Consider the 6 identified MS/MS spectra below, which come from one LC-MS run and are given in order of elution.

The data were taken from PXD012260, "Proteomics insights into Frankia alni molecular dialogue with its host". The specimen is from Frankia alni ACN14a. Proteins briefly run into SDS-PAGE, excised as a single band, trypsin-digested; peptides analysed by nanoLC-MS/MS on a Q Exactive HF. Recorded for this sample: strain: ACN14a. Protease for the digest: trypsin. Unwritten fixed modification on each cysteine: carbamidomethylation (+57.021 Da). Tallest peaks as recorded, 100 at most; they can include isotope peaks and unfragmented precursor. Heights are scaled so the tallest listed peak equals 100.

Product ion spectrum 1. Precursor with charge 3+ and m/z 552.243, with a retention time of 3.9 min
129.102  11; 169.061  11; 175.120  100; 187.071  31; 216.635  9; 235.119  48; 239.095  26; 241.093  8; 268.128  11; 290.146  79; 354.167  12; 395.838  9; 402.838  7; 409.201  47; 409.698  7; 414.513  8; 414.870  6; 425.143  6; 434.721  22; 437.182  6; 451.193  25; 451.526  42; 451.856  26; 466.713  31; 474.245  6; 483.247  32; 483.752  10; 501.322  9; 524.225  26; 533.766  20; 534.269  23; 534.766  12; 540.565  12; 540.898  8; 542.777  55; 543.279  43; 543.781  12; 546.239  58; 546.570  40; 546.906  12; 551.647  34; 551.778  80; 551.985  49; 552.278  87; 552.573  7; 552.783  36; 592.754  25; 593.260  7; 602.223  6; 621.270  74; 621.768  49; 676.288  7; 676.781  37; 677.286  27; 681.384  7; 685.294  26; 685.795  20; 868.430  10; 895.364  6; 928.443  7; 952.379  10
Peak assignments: {"175.12": "y1", "290.15": "y2", "409.20": "y7^2+", "466.71": "y8^2+", "524.23": "y9^2+", "592.75": "y10^2+", "621.27": "y11^2+", "685.29": "y12^2+", "187.07": "b2", "895.36": "b9", "676.29": "y12-18^2+", "676.78": "y12-17^2+", "169.06": "b2-18", "268.13": "b3-18", "546.24": "prec-18^3+", "425.14": "GHDD internal", "546.57": "prec-18^3+ iso1", "546.91": "prec-18^3+ iso2", "593.26": "y10^2+ iso1", "621.77": "y11^2+ iso1", "677.29": "y12-17^2+ iso1", "685.80": "y12^2+ iso1"}
Match: EGVQGHDDGQARDDR (99%)
Molecular formula: C63H99N25O28 | Calculated mass: 1653.7091 Da | Protein match: DUF952 domain-containing protein (FRAAL6138, Q0RCR3)

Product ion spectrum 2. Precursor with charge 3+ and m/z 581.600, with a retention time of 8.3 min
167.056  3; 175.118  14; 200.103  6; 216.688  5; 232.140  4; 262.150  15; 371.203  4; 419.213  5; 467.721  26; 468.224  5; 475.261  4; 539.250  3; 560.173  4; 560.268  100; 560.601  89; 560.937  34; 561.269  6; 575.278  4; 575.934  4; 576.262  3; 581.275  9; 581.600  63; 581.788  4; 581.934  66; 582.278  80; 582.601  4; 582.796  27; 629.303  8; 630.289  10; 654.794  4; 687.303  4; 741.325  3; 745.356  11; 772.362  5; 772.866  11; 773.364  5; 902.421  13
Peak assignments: {"175.12": "y1", "262.15": "y2", "371.20": "b3", "467.72": "b7^2+", "741.33": "b13^2+", "745.36": "y8-64", "560.27": "prec-64^3+", "581.60": "prec^3+", "468.22": "b7^2+ iso1", "560.60": "prec-64^3+ iso1", "560.94": "prec-64^3+ iso2", "561.27": "prec-64^3+ iso3", "581.93": "prec^3+ iso1"}
Match: VRDERYDGNASAM(ox)SR (90%)
Molecular formula: C68H111N25O27S | Calculated mass: 1741.7802 Da | Protein match: Uncharacterized protein (FRAAL2787, Q0RM21)

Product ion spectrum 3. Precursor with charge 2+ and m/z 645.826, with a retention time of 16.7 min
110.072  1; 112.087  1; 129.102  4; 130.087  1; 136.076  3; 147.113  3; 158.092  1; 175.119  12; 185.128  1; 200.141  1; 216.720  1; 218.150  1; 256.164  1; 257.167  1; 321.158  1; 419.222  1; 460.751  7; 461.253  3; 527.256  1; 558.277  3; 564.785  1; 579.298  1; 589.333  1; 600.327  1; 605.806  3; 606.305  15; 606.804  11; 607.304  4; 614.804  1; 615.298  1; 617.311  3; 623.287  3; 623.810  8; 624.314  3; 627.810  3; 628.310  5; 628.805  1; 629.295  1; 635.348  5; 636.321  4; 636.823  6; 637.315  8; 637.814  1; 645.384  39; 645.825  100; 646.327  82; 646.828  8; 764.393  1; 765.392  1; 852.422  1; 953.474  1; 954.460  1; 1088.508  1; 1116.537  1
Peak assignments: {"175.12": "y1", "635.35": "y5", "764.39": "y6", "460.75": "y7^2+", "527.26": "b5", "852.42": "b8", "953.47": "b9", "1116.54": "b10", "158.09": "y1-17", "321.16": "y2-17", "558.28": "y9-17^2+", "636.82": "prec-18^2+", "637.32": "prec-17^2+", "645.83": "prec^2+", "112.09": "Imm-R-17", "136.08": "Imm-Y", "461.25": "y7^2+ iso1", "637.81": "prec-17^2+ iso1", "646.33": "prec^2+ iso1", "646.83": "prec^2+ iso2", "765.39": "y6 iso1"}
Match: TGPDREPVTYR (99%)
Molecular formula: C55H87N17O19 | Calculated mass: 1289.6364 Da | Protein match: Electron transfer oxidoreductase (FRAAL1031, Q0RRW9)

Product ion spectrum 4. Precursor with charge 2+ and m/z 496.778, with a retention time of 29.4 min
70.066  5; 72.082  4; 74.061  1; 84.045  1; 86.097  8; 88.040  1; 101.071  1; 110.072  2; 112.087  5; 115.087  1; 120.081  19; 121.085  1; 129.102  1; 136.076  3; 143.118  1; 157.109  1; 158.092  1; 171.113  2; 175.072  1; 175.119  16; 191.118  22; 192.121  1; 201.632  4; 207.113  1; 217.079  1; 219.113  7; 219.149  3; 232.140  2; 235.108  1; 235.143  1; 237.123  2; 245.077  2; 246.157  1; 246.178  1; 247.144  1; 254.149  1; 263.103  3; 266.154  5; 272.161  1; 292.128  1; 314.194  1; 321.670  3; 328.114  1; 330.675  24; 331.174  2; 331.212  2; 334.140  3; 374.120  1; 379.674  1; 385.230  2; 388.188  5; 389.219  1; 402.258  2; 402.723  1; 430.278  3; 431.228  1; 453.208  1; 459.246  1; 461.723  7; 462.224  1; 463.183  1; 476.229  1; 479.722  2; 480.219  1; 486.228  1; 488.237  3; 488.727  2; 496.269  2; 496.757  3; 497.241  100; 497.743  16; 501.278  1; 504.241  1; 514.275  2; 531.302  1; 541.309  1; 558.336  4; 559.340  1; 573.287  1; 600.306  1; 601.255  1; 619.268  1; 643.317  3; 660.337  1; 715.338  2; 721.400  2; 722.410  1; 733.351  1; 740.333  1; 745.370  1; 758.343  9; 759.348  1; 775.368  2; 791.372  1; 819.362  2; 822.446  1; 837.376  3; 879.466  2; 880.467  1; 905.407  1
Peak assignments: {"175.12": "y1", "232.14": "y2", "331.21": "y3", "430.28": "y4", "558.34": "y5", "721.40": "y6", "822.45": "y7", "879.47": "y8", "171.11": "b2", "272.16": "b3", "157.11": "y1-18", "158.09": "y1-17", "541.31": "y5-17", "402.72": "y7-18^2+", "254.15": "b3-18", "143.12": "a2", "72.08": "Imm-V", "74.06": "Imm-T", "84.05": "Imm-Q-17", "86.10": "Imm-L/I", "101.07": "Imm-Q", "112.09": "Imm-R-17", "136.08": "Imm-Y", "559.34": "y5 iso1", "722.41": "y6 iso1", "880.47": "y8 iso1"}
Match: LGTYQVVGR (99%)
Molecular formula: C44H73N13O13 | Calculated mass: 991.5451 Da | Protein match: non-specific serine/threonine protein kinase (FRAAL4943, Q0RG05)

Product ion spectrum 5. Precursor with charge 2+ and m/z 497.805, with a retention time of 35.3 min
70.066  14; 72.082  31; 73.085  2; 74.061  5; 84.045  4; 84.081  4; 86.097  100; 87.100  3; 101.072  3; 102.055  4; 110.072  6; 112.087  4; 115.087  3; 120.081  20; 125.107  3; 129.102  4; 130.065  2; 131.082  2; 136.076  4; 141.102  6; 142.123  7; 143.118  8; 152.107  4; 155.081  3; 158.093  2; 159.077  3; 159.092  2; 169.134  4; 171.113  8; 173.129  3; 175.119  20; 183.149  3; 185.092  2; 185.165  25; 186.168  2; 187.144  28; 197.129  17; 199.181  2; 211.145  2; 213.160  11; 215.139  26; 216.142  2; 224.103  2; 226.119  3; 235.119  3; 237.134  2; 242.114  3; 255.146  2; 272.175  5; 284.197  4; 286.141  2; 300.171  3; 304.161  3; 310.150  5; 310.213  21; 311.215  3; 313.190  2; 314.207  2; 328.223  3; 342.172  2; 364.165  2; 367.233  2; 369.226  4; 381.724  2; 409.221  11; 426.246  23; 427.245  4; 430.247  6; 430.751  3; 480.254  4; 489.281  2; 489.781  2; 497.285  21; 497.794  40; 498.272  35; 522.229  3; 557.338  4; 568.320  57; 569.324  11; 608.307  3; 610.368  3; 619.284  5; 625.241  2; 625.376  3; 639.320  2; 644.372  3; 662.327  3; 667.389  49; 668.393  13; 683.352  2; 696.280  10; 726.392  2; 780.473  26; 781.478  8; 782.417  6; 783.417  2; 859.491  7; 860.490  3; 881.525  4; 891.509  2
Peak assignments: {"175.12": "y1", "272.18": "y2", "426.25": "y4", "568.32": "y6", "667.39": "y7", "780.47": "y8", "881.53": "y9", "215.14": "b2", "328.22": "b3", "158.09": "y1-17", "255.15": "y2-17", "409.22": "y4-17", "480.25": "y5-17", "197.13": "b2-18", "310.21": "b3-18", "187.14": "a2", "143.12": "VA-28 internal", "155.08": "PG internal", "171.11": "VA internal", "185.17": "IV-28 internal", "213.16": "IV internal", "226.12": "APG internal", "284.20": "IVA internal", "314.21": "TIV internal", "70.07": "Imm-P", "72.08": "Imm-V", "74.06": "Imm-T", "86.10": "Imm-L/I", "112.09": "Imm-R-17", "73.09": "Imm-V iso1", "87.10": "Imm-L/I iso1", "186.17": "IV-28 internal iso1", "216.14": "b2 iso1", "311.22": "b3-18 iso1", "427.25": "y4 iso1", "569.32": "y6 iso1", "668.39": "y7 iso1", "781.48": "y8 iso1"}
Match: LTIVAAPGPR (99%)
Molecular formula: C45H79N13O12 | Calculated mass: 993.5971 Da | Protein match: Uncharacterized protein (FRAAL4239, Q0RHZ2)

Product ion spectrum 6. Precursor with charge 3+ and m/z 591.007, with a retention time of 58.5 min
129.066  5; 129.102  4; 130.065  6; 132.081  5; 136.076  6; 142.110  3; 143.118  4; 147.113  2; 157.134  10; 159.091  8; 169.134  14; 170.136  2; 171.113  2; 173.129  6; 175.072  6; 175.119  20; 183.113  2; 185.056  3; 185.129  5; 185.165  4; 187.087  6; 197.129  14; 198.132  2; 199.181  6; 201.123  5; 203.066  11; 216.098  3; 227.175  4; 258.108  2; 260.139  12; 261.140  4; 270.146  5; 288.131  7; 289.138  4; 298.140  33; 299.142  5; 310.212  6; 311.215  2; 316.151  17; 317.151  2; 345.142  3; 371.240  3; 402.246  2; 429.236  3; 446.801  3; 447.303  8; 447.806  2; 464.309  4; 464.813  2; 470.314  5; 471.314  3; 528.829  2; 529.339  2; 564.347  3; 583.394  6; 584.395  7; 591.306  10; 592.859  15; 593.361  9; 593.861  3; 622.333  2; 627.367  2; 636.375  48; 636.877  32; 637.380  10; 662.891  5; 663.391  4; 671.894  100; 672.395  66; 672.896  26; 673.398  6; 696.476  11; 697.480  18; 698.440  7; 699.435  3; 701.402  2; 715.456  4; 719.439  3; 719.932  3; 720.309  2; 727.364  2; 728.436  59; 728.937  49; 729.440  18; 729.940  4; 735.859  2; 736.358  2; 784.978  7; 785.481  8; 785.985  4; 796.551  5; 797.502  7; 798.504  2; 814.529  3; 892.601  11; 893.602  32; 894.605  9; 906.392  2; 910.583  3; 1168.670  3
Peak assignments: {"175.12": "y1", "715.46": "y6", "814.53": "y7", "464.31": "y8^2+", "528.83": "y9^2+", "564.35": "y10^2+", "592.86": "y11^2+", "636.38": "y12^2+", "671.89": "y13^2+", "728.44": "y14^2+", "784.98": "y15^2+", "203.07": "b2", "316.15": "b3", "429.24": "b4", "797.50": "y7-17", "910.58": "y8-17", "627.37": "y12-18^2+", "662.89": "y13-18^2+", "185.06": "b2-18", "298.14": "b3-18", "175.07": "a2", "129.07": "GA internal", "143.12": "VA-28 internal", "157.13": "LA-28 internal", "171.11": "VA internal", "173.13": "SL-28 internal", "183.11": "SL-18 internal", "185.13": "LA internal", "199.18": "LL-28 internal", "201.12": "SL internal", "216.10": "ASG internal", "227.18": "LL internal", "258.11": "GAE internal", "345.14": "SGAE internal", "299.14": "b3-18 iso1", "317.15": "b3 iso1", "464.81": "y8^2+ iso1", "593.36": "y11^2+ iso1", "593.86": "y11^2+ iso2", "636.88": "y12^2+ iso1", "637.38": "y12^2+ iso2", "663.39": "y13-18^2+ iso1", "672.40": "y13^2+ iso1", "672.90": "y13^2+ iso2", "673.40": "y13^2+ iso3", "728.94": "y14^2+ iso1", "729.44": "y14^2+ iso2", "729.94": "y14^2+ iso3", "785.48": "y15^2+ iso1", "785.99": "y15^2+ iso2", "798.50": "y7-17 iso1"}
Match: DSLLASGAEIVTVALRR (99%)
Molecular formula: C76H135N23O25 | Calculated mass: 1769.9999 Da | Protein match: Thiazole synthase (thiG, Q0RFM2)
Likely interfering peptide: TWPVLIVPVR/2 at m/z 590.37, with y3 371.24, y5 583.39, y6 696.48, y8 892.60